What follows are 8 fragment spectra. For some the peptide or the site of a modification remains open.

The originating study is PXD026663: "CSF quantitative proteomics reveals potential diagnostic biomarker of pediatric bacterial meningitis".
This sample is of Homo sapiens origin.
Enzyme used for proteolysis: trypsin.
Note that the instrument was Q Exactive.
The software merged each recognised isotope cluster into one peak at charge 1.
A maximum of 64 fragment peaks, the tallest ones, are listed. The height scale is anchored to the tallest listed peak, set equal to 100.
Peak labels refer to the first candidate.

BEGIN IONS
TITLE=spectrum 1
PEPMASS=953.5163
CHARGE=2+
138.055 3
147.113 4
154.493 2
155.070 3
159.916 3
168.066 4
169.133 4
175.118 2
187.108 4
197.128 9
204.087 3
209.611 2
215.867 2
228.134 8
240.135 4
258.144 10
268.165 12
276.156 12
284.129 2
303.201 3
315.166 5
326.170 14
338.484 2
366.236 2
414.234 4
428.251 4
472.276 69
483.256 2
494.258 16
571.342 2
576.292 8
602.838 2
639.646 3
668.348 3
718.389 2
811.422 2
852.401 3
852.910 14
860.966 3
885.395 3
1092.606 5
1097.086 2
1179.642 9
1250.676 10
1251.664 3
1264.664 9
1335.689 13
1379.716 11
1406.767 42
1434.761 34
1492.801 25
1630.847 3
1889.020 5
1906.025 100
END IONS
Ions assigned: nothing assigned
Peptide call: not identified
Precursor neutral mass: 1905.018 Da

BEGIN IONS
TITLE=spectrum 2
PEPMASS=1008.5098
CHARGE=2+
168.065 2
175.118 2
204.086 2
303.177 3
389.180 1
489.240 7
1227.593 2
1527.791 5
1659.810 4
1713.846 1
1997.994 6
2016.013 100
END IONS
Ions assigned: 175.12 = y_1; 303.18 = y_2; 489.24 = y_4; 1659.81 = y_15; 1527.79 = b_14; 1713.85 = b_16; 2016.01 = parent
Peptide call: KVEGTAFVIFGIQDGEQR + a sodium ion in place of a proton (+21.982 Da) (site open), 0.40
Precursor neutral mass: 2015.005 Da

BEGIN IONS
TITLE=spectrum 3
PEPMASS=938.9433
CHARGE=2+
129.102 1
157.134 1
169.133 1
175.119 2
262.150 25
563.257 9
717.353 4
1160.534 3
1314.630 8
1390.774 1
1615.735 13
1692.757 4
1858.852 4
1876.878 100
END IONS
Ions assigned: 175.12 = y_1; 262.15 = y_2; 563.26 = y_4; 1160.53 = y_10; 1692.76 = y_15; 717.35 = b_7; 1314.63 = b_13; 1615.74 = b_15; 157.13 = a_2; 1876.88 = parent
Peptide call: AIPVAQDLNAPSDWDSR, carrying a sodium ion in place of a proton (+21.982 Da) at an undetermined site, 0.40
Precursor neutral mass: 1875.872 Da

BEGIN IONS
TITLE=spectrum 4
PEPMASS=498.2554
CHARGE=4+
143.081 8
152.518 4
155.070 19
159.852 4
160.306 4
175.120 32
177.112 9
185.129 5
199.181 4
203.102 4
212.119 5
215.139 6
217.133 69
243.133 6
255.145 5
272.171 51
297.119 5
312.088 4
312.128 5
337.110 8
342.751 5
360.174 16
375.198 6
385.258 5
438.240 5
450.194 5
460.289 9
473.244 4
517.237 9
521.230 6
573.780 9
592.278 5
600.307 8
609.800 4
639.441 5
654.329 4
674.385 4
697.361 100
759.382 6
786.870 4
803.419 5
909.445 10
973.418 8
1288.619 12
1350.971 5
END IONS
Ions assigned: 175.12 = y_1; 375.20 = y_3; 600.31 = y_5; 697.36 = y_6; 517.24 = y_9^2+; 573.78 = y_10^2+; 1288.62 = y_12; 803.42 = y_15^2+; 143.08 = b_2; 337.11 = int(QAD(na)); 450.19 = int(LQAD(na))
Peptide call: AALEGFLAALQADPPQAER with a sodium ion in place of a proton (+21.982 Da); the site is not settled, 0.90
Protein: Amyloid beta precursor like protein 1 (APLP1, P51693) | Residues: 390-408 | Precursor neutral mass: 1988.992 Da

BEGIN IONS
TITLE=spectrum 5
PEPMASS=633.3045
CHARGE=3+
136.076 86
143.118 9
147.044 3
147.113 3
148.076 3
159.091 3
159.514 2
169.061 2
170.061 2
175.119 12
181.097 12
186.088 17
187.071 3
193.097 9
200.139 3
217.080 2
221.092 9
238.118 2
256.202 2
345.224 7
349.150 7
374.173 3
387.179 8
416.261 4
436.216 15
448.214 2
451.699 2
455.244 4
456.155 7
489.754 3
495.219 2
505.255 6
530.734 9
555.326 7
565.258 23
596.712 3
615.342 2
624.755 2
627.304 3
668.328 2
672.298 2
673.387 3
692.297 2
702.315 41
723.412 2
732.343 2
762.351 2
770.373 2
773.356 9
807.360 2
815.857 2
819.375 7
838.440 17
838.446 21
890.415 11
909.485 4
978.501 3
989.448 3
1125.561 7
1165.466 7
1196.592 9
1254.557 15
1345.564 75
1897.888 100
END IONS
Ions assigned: 175.12 = y_1; 436.22 = y_4; 565.26 = y_5; 702.32 = y_6; 773.36 = y_7; 387.18 = y_7^2+; 451.70 = y_8^2+; 495.22 = y_9^2+; 530.73 = y_10^2+; 672.30 = y_13^2+; 555.33 = b_4; 723.41 = b_6; 838.44 = b_7; 909.49 = b_8; 455.24 = b_8^2+; 1125.56 = b_10; 1196.59 = b_11; 978.50 = b_9-18; 489.75 = b_9-18^2+; 143.12 = a_1; 256.20 = a_2; 627.30 = parent-18^3+
Peptide call: (cam)-LLRDPADASEAHESSSR, 0.40; LLRD(cam)PADASEAHESSSR, 0.25
The site of the modification is ambiguous.
Precursor neutral mass: 1896.892 Da

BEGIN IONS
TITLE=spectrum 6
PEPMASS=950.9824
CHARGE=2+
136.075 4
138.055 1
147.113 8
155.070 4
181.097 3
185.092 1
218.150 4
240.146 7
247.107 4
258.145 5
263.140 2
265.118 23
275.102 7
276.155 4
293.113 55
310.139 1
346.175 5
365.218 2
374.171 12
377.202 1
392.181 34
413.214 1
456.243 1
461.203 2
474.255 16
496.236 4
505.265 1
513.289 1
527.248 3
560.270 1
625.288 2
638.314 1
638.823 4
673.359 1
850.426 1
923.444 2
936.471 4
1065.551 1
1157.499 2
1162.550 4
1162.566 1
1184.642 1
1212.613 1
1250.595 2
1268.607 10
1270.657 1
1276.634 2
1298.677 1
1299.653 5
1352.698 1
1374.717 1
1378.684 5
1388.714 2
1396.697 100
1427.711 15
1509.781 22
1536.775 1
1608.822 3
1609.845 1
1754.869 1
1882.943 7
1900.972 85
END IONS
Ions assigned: 147.11 = y_1; 276.16 = y_2; 377.20 = y_3; 474.26 = y_4; 625.29 = y_5; 1065.55 = y_9; 1212.61 = y_10; 1299.65 = y_11; 1396.70 = y_12; 1509.78 = y_13; 293.11 = b_2; 392.18 = b_3; 505.27 = b_4; 1427.71 = b_12; 1754.87 = b_15; 258.15 = y_2-18; 456.24 = y_4-18; 1378.68 = y_12-18; 275.10 = b_2-18; 374.17 = b_3-18; 265.12 = a_2; 185.09 = int(PS); 263.14 = int(YV); 461.20 = int(PSFE); 560.27 = int(PSFEV); 673.36 = int(PSFEVI); 136.08 = imm. Y
Peptide call: EYVLPSFEVIVEPTEK + a sodium ion in place of a proton (+21.982 Da) (site open), 0.90
Protein: Complement C3 (C3, P01024) | Residues: 226-241 | Precursor neutral mass: 1899.950 Da

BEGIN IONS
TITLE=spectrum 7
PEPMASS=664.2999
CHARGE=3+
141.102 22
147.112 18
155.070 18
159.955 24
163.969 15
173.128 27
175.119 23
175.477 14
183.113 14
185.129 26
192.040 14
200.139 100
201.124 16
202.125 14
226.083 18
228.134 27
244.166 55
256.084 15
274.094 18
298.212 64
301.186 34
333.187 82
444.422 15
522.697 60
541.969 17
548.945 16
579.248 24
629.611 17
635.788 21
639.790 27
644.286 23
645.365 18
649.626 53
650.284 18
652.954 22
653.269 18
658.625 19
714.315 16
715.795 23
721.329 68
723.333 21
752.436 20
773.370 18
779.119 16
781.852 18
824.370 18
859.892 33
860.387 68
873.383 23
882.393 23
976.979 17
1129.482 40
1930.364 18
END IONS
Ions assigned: 175.12 = y_1; 333.19 = y_3; 721.33 = y_6; 882.39 = y_14^2+; 228.13 = b_2; 522.70 = b_8^2+; 579.25 = b_9^2+; 635.79 = b_10^2+; 715.80 = b_11^2+; 873.38 = y_14-18^2+; 200.14 = a_2; 658.63 = parent-17^3+
Peptide call: NLNEKDYELLC(cam)LDGTR with a calcium ion in place of two protons (+37.947 Da); the site is not settled, 0.40
Precursor neutral mass: 1989.878 Da

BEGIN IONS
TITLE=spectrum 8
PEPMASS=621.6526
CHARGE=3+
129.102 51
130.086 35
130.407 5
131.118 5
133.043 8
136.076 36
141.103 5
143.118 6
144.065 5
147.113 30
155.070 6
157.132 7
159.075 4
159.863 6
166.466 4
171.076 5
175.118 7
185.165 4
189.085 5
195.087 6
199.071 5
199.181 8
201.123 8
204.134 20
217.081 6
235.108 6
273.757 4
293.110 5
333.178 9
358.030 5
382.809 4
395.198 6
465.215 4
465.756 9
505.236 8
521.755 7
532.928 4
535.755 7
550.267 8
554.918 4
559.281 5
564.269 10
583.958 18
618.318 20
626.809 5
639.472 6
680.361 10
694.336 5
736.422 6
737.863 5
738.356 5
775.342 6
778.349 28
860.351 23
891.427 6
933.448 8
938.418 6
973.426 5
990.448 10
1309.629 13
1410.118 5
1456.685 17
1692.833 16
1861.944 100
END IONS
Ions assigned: 147.11 = y_1; 333.18 = y_2; 680.36 = y_5; 465.76 = y_7^2+; 1692.83 = y_15; 583.96 = y_16^3+; 933.45 = b_10; 535.76 = b_11^2+; 129.10 = y_1-18; 130.09 = y_1-17; 626.81 = b_13-18^2+; 143.12 = a_2
Peptide call: LGPHAGDVEGHLSFLE(cam)K, 0.10; LGPHAGDVEGH(cam)LSFLEK, 0.05; LGPHAGDVE(cam)GHLSFLEK, 0.05; LGPH(cam)AGDVEGHLSFLEK, 0.05
The site of the modification is ambiguous.
Precursor neutral mass: 1861.936 Da